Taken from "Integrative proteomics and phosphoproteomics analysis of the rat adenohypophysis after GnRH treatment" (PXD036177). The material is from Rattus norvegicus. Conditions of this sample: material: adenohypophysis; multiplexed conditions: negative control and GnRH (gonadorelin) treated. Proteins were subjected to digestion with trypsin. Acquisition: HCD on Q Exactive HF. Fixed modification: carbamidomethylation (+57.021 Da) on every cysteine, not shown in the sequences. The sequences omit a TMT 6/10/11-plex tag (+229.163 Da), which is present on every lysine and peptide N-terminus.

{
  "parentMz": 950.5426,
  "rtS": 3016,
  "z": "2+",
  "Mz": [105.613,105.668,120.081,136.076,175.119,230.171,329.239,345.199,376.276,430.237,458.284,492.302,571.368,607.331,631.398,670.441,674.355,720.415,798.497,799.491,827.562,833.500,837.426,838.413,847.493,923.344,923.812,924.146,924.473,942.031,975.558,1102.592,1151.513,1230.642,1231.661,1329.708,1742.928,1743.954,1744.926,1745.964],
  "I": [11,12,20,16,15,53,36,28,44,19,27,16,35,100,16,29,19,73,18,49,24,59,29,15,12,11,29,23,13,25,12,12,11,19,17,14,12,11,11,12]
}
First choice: DLLVQTLENSGVLNR
Conf.: strong, 90%
Modified residues: only the fixed ones
Monoisotopic mass: 1899.0628 Da
Error: +4.1 ppm
Bond coverage: 6 of 14
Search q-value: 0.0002
Source protein: Centrosomal protein 43 (Cep43, Q4V7C1)
Protein positions: 18-32
Ions assigned:
m/z 230.171: tag ion
m/z 571.368: b3
m/z 670.441: b4
m/z 345.199: b1
m/z 458.284: b2
m/z 942.031: p-NH3++
m/z 1230.642: y11
m/z 798.497: b5
m/z 175.119: y1
m/z 1329.708: y12
m/z 1102.592: y10